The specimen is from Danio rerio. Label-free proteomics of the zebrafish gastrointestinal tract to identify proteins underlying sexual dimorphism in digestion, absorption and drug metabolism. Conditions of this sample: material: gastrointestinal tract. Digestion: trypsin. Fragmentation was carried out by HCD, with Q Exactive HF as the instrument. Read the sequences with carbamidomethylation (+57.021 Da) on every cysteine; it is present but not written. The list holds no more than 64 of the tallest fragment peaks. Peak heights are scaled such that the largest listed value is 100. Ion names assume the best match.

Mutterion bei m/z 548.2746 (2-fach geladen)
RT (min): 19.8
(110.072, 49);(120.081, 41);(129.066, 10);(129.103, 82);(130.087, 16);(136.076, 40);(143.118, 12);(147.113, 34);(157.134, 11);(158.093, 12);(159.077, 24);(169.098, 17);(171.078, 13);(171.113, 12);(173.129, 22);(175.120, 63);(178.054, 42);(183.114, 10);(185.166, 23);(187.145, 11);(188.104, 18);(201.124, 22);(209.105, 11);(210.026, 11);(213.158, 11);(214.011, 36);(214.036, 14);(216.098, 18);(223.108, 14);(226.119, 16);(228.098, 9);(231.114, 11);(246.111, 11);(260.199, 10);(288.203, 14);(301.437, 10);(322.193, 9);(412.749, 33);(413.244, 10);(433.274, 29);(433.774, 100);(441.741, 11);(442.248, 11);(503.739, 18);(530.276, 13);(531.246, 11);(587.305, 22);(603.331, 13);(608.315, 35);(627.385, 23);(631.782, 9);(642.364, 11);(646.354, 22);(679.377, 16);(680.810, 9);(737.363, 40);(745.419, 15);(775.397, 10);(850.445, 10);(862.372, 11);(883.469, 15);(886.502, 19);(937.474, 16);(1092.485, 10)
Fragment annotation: 175.12 = y1, 120.08 = immonium F, 737.36 = y6, 608.32 = y5, 159.08 = b2, 937.47 = y8, 158.09 = y1-NH3, 246.11 = b3, 850.45 = y7, 228.10 = b3-H2O, 322.19 = y2
Suggested sequence: TGSLEGQTFR
Reliability: near certain, 99%
Elemental formula: C46H74N14O17
Monoisotopic mass: 1094.5356 Da
Matched intensity: 20%
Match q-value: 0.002
Protein: Cathepsin L.1 isoform X1 (ctsl.1, A0A8M2B577)
Taxon: Danio rerio
Order not shown by the fragments: T1-G2, G6-T8